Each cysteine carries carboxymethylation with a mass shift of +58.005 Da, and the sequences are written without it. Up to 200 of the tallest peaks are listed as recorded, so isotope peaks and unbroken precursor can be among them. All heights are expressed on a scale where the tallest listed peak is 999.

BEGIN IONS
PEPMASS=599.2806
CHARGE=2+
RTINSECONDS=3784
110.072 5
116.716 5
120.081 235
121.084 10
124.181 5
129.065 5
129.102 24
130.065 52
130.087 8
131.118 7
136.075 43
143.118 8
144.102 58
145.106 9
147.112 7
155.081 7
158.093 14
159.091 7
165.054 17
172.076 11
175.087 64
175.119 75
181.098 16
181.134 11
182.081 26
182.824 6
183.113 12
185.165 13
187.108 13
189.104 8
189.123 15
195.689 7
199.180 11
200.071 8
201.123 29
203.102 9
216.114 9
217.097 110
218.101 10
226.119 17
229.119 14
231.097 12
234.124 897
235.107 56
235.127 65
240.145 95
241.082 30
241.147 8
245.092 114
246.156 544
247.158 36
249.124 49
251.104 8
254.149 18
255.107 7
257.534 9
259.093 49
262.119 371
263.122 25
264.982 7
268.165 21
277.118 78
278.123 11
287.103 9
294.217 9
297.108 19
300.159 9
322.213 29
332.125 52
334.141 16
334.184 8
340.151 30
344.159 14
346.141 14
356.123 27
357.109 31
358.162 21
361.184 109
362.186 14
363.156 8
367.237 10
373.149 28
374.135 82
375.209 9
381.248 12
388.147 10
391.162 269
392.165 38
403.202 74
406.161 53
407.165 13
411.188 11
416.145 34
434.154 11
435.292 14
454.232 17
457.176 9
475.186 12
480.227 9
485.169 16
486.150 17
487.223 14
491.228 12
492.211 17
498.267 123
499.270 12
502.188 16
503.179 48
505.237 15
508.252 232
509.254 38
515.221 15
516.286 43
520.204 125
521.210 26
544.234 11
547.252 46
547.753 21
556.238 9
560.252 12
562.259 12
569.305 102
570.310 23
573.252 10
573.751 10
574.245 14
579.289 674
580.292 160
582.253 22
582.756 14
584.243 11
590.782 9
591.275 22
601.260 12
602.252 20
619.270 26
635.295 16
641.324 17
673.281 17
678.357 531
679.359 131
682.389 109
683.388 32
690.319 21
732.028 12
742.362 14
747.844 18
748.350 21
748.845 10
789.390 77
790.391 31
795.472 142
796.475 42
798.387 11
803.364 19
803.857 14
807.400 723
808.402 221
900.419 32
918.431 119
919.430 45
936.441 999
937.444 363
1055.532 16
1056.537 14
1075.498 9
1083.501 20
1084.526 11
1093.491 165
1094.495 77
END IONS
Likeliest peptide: NFEEVAFDAR
Probability: 99%
Modified residues: none
Matched intensity: 75%
Cleavages seen: 9 of 9
Precursor neutral mass: 1196.547 Da
Stretches of unproven order: none
Peak identities: 120.08 (imm. F) | 121.08 (imm. F 13C) | 158.09 (y1-NH3) | 175.12 (y1) | 201.12 (internal EV-CO) | 229.12 (internal EV) | 231.10 (internal EE-CO) | 234.12 (a2) | 235.13 (a2 13C) | 241.08 (internal EE-H2O) | 245.09 (b2-NH3) | 246.16 (y2) | 247.16 (y2 13C) | 249.12 (internal FE-CO) | 259.09 (internal EE) | 262.12 (b2) | 263.12 (b2 13C) | 277.12 (internal FE) | 278.12 (internal FE 13C) | 334.14 (internal AFD) | 340.15 (internal EEV-H2O) | 344.16 (y3-NH3) | 358.16 (internal EEV) | 361.18 (y3) | 362.19 (y3 13C) | 373.15 (b3-H2O) | 374.14 (b3-NH3) | 388.15 (internal FEE-H2O) | 391.16 (b3) | 392.17 (b3 13C) | 406.16 (internal FEE) | 407.17 (internal FEE 13C) | 491.23 (y4-NH3) | 492.21 (a4) | 503.18 (b4-NH3) | 508.25 (y4) | 509.25 (y4 13C) | 520.20 (b4) | 521.21 (b4 13C) | 562.26 (y5-NH3) | 579.29 (y5) | 580.29 (y5 13C) | 591.28 (a5) | 601.26 (b5-H2O) | 602.25 (b5-NH3) | 619.27 (b5) | 673.28 (b6-NH3) | 678.36 (y6) | 679.36 (y6 13C) | 789.39 (y7-H2O) | 790.39 (y7-H2O 13C) | 807.40 (y7) | 808.40 (y7 13C) | 918.43 (y8-H2O) | 919.43 (y8-H2O 13C) | 936.44 (y8) | 937.44 (y8 13C) | 1083.50 (y9)

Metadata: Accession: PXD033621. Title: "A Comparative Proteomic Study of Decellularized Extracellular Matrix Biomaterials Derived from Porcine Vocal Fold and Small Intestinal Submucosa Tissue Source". Biological source: Sus scrofa. Sample conditions: material: vocal fold; treatment: decellularized. The protease here was trypsin. Instrument of acquisition: Orbitrap Fusion.